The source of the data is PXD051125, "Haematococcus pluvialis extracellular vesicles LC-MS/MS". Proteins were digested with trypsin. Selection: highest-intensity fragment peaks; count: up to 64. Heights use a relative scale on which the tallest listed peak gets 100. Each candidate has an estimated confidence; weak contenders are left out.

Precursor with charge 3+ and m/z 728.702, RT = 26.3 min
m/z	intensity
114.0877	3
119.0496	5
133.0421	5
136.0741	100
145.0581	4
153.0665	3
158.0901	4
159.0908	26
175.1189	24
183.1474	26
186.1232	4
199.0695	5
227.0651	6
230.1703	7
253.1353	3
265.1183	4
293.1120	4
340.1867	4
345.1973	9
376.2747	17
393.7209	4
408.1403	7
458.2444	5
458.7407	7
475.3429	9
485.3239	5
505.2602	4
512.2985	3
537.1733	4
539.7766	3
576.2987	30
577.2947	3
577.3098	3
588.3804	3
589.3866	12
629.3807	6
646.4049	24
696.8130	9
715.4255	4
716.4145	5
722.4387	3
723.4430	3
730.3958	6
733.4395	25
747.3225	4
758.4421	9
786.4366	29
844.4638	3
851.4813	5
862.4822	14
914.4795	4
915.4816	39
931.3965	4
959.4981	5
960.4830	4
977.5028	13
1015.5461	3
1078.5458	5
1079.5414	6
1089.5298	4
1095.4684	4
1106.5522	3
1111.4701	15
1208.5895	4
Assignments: 376.2747 y1, 475.3429 y2, 589.3866 y3, 646.4049 y4, 733.4395 y5, 862.4822 y6, 977.5028 y7, 1106.5522 y8, 505.2602 b2, 576.2987 b3, 786.4366 b5, 915.4816 b6, 1078.5458 b7, 629.3807 y4-NH3, 715.4255 y5-H2O, 716.4145 y5-NH3, 844.4638 y6-H2O, 959.4981 y7-H2O, 960.4830 y7-NH3, 1089.5298 y8-NH3, 512.2985 b3-CH4SO, 722.4387 b5-CH4SO, 851.4813 b6-CH4SO, 758.4421 a5, 265.1183 internal EY-CO, 293.1120 internal EY, 340.1867 internal PIE, 408.1403 internal YED, 747.3225 internal PIEYED, 136.0741 imm. Y, 230.1703 tag ion, 1079.5414 b7 isotope
ID: [TMT6plex]-QM[Oxidation]APIEYEDESGNVK[TMT6plex] 0.99
Elemental formula: C88[13C]8H152N20[15N]2O33S; Calculated mass: 2183.0822 Da; Matched intensity: 66%; Cleavages seen: 12 of 14; From protein: Uncharacterized protein (HaLaN_30689, A0A6A0AHB4); Position in protein: 23-37